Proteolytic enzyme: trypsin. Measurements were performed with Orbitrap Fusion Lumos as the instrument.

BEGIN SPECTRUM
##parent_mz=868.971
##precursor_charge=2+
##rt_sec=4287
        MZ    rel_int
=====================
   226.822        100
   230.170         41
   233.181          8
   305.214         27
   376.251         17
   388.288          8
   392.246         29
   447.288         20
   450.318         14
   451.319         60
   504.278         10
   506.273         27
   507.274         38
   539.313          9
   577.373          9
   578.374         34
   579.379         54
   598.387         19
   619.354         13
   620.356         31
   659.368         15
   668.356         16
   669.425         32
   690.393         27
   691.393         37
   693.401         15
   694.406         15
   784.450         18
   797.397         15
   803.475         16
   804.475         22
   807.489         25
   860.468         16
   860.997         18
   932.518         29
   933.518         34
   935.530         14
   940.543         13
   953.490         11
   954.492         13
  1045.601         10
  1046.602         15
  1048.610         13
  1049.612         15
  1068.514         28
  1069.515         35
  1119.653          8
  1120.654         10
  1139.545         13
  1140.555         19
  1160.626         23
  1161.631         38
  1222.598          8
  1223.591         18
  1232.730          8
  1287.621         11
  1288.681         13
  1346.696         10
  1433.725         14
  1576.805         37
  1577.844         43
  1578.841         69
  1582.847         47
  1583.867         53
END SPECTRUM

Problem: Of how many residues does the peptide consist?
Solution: Residues: 10.

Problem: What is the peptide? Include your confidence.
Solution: (+304.21)-SFEEGVDAFK(+304.21)
Estimated confidence: 99%

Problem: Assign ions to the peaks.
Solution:
451.319	y1
598.387	y2
669.425	y3
784.450	y4
940.543	y6
392.246	b1
539.313	b2
668.356	b3
797.397	b4
953.490	b6
1068.514	b7
1139.545	b8
305.214	cleaved tag
954.492	b6 iso1
1069.515	b7 iso1

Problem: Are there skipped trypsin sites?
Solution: No missed sites.